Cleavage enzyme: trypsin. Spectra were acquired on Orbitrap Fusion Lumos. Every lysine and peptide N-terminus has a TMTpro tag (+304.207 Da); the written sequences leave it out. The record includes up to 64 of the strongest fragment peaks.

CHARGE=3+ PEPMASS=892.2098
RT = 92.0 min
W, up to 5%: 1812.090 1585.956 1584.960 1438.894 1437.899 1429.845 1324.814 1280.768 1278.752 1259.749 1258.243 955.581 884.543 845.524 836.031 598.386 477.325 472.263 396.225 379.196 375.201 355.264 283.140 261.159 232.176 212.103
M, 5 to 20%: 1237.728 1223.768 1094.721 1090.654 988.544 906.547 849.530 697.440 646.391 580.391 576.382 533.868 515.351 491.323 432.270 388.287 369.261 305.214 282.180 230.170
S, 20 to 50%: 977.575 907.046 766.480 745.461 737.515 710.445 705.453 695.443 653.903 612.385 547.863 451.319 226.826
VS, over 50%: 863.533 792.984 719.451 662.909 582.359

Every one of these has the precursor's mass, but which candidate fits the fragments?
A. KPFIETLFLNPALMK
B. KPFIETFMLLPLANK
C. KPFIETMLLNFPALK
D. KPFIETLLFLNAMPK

A, peptide KPFIETLFLNPALMK.

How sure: 0.99
Assigned peaks:
m/z 719.451: b7²⁺
m/z 662.909: b6²⁺
m/z 863.533: y5
m/z 792.984: b8²⁺
m/z 582.359: y2
m/z 451.319: y1
m/z 612.385: b5²⁺
m/z 695.443: y3
m/z 737.515: b1
m/z 710.445: b7-H2O²⁺
m/z 977.575: y6
m/z 653.903: b6-H2O²⁺
m/z 547.863: b4²⁺
m/z 907.046: b10²⁺ 13C
m/z 766.480: y4
m/z 849.530: b9²⁺
m/z 369.261: b1²⁺
m/z 906.547: b10²⁺
m/z 305.214: cleaved tag
m/z 491.323: b3²⁺
m/z 432.270: y5²⁺
m/z 1090.654: y7
m/z 282.180: int PAL
m/z 1237.728: y8
m/z 1094.721: b4
m/z 1223.768: b5
m/z 283.140: int NPA
m/z 1438.894: b7 13C
m/z 1437.899: b7
m/z 1585.956: b8 13C
m/z 212.103: int NP
m/z 1812.090: b10
m/z 1324.814: b6
m/z 261.159: int FI
m/z 396.225: int LNPA
m/z 1584.960: b8
m/z 375.201: int FLN